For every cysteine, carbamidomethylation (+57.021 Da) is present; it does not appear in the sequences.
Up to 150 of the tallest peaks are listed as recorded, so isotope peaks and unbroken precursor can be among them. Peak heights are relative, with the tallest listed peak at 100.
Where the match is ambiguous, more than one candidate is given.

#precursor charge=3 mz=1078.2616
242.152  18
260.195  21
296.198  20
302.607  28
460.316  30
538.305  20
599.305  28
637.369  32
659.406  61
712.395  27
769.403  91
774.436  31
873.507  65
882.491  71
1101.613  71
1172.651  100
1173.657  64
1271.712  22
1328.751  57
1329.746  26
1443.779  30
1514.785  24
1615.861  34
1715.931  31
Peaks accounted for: 260.195 = y2 +LK, 460.316 = y4 +SI, 659.406 = y7 +AGA, 774.436 = y8 +D, 873.507 = y9 +V, 1101.613 = y11 +DL, 1172.651 = y12 +A, 1271.712 = y13 +V, 1328.751 = y14 +G, 1443.779 = y15 +D, 1514.785 = y16 +A, 1615.861 = y17 +T, 242.152 = b3 +AVA, 599.305 = b6 +ELD, 712.395 = b7 +L, 769.403 = b8 +G, 882.491 = b9 +L, 296.198 = PVV internal, 1173.657 = y12 13C, 1329.746 = y14 13C
Candidate: AVAELDLGLPVVAGNVVTADGVADLVDAGASILK 0.99
Calculated monoisotopic mass: 3231.7602 Da
Explained intensity: 89%
Cleavages seen: 17 of 33
From protein: GMP reductase (guaB1, A0AAD3ZZP7)
Location: 266-299
Observed mass: 3231.763 Da
Residues the ladder does not order: A1-A3, E4-D6, P10-V17, D24-L25, A28-A30, S31-I32, L33-K34

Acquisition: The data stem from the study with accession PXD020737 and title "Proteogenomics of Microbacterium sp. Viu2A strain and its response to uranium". The sample material stems from Microbacterium sp. Sample conditions: strain: Viu2A. Cleaved with trypsin. Data acquired on Q Exactive HF.